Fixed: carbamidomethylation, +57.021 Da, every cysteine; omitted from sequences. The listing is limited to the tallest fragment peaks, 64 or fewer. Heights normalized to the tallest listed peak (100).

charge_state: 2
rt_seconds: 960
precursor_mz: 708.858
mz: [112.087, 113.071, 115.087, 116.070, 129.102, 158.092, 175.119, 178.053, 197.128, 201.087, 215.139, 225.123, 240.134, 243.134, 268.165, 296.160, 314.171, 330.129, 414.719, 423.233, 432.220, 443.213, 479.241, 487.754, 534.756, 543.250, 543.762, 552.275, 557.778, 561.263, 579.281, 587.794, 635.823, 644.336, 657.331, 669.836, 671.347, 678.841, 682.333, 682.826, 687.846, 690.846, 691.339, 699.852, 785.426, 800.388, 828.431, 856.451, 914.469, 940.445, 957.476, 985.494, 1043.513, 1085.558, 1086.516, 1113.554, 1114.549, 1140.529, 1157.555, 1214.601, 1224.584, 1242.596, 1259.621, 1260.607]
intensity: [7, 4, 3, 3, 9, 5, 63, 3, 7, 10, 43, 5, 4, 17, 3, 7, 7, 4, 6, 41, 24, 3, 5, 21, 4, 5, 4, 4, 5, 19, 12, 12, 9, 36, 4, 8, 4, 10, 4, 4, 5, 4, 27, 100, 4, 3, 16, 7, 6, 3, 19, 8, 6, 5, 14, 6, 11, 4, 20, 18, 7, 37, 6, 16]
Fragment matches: y1 175.119, y4 432.220, y5 561.263, y7++ 423.233, y8++ 487.754, y9++ 552.275, y10++ 587.794, y11++ 644.336, b2 243.134, b3 314.171, b4 443.213, b7 856.451, b8 985.494, b10 1113.554, b11 1242.596, y1-NH3 158.092, y5-H2O 543.250, y7-NH3 828.431, y7-NH3++ 414.719, y8-NH3 957.476, y8-NH3++ 479.241, y9-NH3 1086.516, y9-NH3++ 543.762, y10-NH3 1157.555, y10-NH3++ 579.281, y11-NH3++ 635.823, b2-H2O 225.123, b3-H2O 296.160, b11-H2O 1224.584, a2 215.139, a10 1085.558, a11 1214.601, precursor-H2O++ 699.852, int(AE) 201.087, int(AEE) 330.129, imm R-NH3 112.087
Best match: ELAEEKREGAER
Certainty: 99%
Also possible: none
Explained intensity: 78%
Bonds covered: 9 of 11
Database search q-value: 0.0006
Observed mass: 1415.701 Da

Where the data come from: The study's record names Acyrthosiphon pisum and Mus musculus. Sample conditions: material: tissue membrane protein fraction (pooled TMT mix of six tissues); tmt channels: kidney, heart, brain, liver, brown adipose tissue, white adipose tissue (2 replicates each), tissue mixture; extract: SDC-ACE enriched de-palmitoylated peptides; method: TMTpro labelling, high pH RP fractionation, Orbitrap Exploris 480, HCD; fraction: high pH fraction 01. Proteins were digested with trypsin. Spectra were acquired by HCD fragmentation.